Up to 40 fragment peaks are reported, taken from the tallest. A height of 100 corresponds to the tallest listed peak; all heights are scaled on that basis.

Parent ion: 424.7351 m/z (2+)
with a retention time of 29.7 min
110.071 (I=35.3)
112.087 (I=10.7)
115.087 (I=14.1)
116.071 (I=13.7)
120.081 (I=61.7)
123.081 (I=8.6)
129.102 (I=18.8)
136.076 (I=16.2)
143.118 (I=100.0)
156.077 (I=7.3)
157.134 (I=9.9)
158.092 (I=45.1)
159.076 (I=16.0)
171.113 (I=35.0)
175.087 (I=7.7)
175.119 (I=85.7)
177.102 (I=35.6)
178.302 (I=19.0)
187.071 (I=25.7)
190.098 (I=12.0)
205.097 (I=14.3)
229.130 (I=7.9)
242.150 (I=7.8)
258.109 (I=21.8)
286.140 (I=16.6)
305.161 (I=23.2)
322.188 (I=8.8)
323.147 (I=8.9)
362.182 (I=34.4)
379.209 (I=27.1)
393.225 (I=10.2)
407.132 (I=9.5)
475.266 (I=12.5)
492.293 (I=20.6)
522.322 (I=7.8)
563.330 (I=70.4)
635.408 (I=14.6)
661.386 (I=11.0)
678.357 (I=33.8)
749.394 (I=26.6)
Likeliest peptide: VADALGFR, 0.99
Formula: C38H61N11O11
Theoretical neutral mass: 847.4552 Da
Intensity explained: 76%
Bonds covered: 7 of 7
Specificity: one end was not made by the enzyme
Labelled peaks:
143.118 → a2
175.119 → y1
563.330 → y5
120.081 → immonium F
158.092 → y1-NH3
177.102 → internal GF-CO
171.113 → b2
362.182 → y3-NH3
678.357 → y6
379.209 → y3
749.394 → y7
187.071 → internal AD
305.161 → y2-NH3
258.109 → internal ADA
492.293 → y4
286.140 → b3
159.076 → internal AD-CO
205.097 → internal GF
475.266 → y4-NH3
112.087 → immonium R-NH3
322.188 → y2
242.150 → internal ALG

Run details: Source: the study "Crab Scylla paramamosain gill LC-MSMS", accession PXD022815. The specimen is from Scylla paramamosain. Digested with trypsin. MS/MS on Orbitrap Fusion Lumos, fragmentation by HCD.